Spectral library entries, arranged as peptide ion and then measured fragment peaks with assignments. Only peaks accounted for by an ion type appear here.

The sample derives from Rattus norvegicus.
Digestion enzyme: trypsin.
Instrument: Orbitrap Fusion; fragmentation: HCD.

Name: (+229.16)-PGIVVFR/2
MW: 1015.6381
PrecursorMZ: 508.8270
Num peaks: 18
120.081 39 Imm-F
158.092 20 y1-NH3+
175.119 65 y1+
230.170 94 intact tag
305.161 24 y2-NH3+
322.187 12 y2+
384.245 20 b2+
404.229 4 y3-NH3+
421.256 7 y3+
469.333 23 a3+
497.329 91 b3+
520.325 11 y4+
568.403 13 a4+
596.397 100 b4+
633.408 5 y5+
667.470 10 a5+
690.430 15 y6+
695.465 35 b5+
P(correct): 0.99